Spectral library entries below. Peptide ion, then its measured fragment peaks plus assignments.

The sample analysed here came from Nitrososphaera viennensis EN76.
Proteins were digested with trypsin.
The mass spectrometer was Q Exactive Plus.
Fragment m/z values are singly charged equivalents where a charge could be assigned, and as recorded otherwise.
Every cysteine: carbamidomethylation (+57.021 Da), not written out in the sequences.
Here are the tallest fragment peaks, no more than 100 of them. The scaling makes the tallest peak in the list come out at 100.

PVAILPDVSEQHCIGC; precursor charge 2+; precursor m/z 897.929
moz:157.134; relInt:3; label:internal-AI-CO / moz:169.134; relInt:38; label:a2 / moz:179.048; relInt:2; label:y1 /
moz:185.128; relInt:5; label:internal-AI / moz:197.128; relInt:37; label:b2 / moz:227.174; relInt:1; label:internal-IL /
moz:228.134; relInt:1 / moz:236.070; relInt:4; label:y2 / moz:246.127; relInt:2 /
moz:268.165; relInt:100; label:b3 / moz:284.197; relInt:2; label:internal-VAI / moz:298.097; relInt:3; label:internal-HC /
moz:298.213; relInt:4; label:internal-AIL / moz:310.212; relInt:2 / moz:312.156; relInt:1; label:internal-PDV /
moz:353.255; relInt:39; label:a4 / moz:381.250; relInt:84; label:b4 / moz:395.262; relInt:1; label:internal-AILP /
moz:466.339; relInt:14; label:a5 / moz:482.199; relInt:1; label:internal-SEQH / moz:494.334; relInt:18; label:b5 /
moz:509.185; relInt:2; label:y4 / moz:642.231; relInt:1 / moz:646.243; relInt:15; label:y5 /
moz:651.266; relInt:2; label:y11++ / moz:656.288; relInt:2; label:internal-PDVSEQ / moz:756.296; relInt:2 /
moz:757.277; relInt:3; label:y6-NH3 / moz:765.351; relInt:2 / moz:774.301; relInt:4; label:y6 /
moz:793.347; relInt:8 / moz:862.369; relInt:1 / moz:903.346; relInt:2; label:y7 /
moz:906.435; relInt:1 / moz:925.388; relInt:3 / moz:953.376; relInt:14 /
moz:975.446; relInt:3 / moz:990.374; relInt:8; label:y8 / moz:1038.467; relInt:1 /
moz:1066.462; relInt:18 / moz:1089.440; relInt:7; label:y9 / moz:1123.486; relInt:8 /
moz:1179.550; relInt:4 / moz:1204.470; relInt:3; label:y10 / moz:1236.564; relInt:1 /
moz:1283.510; relInt:5; label:y11-H2O / moz:1301.526; relInt:84; label:y11 / moz:1363.674; relInt:2 /
moz:1414.608; relInt:23; label:y12 / moz:1527.688; relInt:6; label:y13 / moz:1598.735; relInt:8; label:y14
Certainty: almost certain